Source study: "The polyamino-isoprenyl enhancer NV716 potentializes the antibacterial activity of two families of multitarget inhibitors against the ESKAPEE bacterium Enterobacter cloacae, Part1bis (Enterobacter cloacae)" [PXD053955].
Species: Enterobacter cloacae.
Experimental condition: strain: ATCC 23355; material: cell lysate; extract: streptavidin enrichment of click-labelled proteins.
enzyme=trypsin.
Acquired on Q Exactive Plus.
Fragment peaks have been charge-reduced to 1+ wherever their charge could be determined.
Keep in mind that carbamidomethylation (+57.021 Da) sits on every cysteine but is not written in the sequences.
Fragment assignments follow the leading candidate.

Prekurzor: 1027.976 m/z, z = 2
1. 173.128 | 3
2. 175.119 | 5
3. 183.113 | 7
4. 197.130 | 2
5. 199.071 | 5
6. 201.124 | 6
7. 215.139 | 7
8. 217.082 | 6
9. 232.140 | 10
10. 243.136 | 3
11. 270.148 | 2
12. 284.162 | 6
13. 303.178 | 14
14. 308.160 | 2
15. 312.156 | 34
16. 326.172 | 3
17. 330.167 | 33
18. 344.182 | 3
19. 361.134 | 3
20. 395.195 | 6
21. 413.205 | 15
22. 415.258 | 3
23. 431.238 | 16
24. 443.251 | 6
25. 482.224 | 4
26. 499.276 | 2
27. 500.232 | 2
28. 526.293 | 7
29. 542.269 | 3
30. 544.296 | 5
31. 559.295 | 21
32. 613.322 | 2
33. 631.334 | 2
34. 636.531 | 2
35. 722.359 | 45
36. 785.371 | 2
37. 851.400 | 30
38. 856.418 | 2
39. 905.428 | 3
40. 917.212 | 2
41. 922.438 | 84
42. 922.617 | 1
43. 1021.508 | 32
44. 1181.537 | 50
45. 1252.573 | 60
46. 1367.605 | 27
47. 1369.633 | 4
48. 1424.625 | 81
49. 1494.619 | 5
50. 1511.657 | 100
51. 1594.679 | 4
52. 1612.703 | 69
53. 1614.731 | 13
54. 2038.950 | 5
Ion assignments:
a2	173.128
y1	175.119
b2-18	183.113
internal LT-18	197.130
internal SE-18	199.071
b2	201.124
internal LT	215.139
internal SE	217.082
y2	232.140
internal EL	243.136
y3	303.178
b3-18	312.156
internal ELT-18	326.172
b3	330.167
internal ELT	344.182
internal TSGD	361.134
a4	415.258
y4	431.238
b4	443.251
b5-18	526.293
y5-17	542.269
b5	544.296
y5	559.295
b6-18	613.322
b6	631.334
y6	722.359
b8-18	785.371
y7	851.400
y8	922.438
y9	1021.508
y10	1181.537
y11	1252.573
y12	1367.605
y13	1424.625
y14-17	1494.619
y14	1511.657
y15-18	1594.679
y15	1612.703
Best candidate: LSELTSGDACVAEYQQAGR
Conf.: 0.99
Alternatives: none close
Theoretical neutral mass: 2053.9375 Da; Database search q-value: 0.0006; Protein match: Bifunctional ligase/repressor BirA (birA, A0A7H8UBL6); Species: Enterobacter cloacae; Observed mass: 2053.937 Da